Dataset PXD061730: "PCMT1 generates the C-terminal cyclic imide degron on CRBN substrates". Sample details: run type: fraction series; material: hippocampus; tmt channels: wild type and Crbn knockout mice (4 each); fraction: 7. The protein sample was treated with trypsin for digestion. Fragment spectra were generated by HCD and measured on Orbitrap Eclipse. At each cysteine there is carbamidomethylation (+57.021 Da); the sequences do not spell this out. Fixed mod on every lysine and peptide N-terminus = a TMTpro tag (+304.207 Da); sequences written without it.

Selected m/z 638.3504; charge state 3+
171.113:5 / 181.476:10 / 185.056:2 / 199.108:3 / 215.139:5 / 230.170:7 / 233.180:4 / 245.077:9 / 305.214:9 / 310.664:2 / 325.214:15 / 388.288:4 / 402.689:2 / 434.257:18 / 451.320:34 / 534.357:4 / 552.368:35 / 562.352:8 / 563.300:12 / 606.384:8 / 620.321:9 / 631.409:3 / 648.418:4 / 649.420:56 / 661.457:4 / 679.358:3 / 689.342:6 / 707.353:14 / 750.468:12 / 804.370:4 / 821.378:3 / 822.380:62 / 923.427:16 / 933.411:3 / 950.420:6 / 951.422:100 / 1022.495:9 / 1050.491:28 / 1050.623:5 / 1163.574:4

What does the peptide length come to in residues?
The peptide has 12 residues.

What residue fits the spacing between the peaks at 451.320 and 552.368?
The distance between the peaks is 101.048, which fits the residue mass of threonine (T), 101.048.

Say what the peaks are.
951.422,b(6)
822.380,b(5)
649.420,y(3)
552.368,y(2)
451.320,y(1)
1050.491,b(7)
434.257,b(1)
923.427,a(6)
325.214,y(3)^2
707.353,b(4)
563.300,b(2)
750.468,y(4)
620.321,b(3)
305.214,intact tag
1022.495,a(7)
245.077,int DE
689.342,b(4)-18
171.113,int TP-28
215.139,int LT
1163.574,b(8)
804.370,b(5)-18
534.357,y(2)-18
199.108,int TP
933.411,b(6)-18
631.409,y(3)-18
679.358,a(4)

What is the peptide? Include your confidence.
EEGSDEVLTPTK
Estimated confidence: 99%
Runners-up: none

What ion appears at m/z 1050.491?
m/z 1050.491, ion b(7), the first 7 residues (EEGSDEV), charge 1+.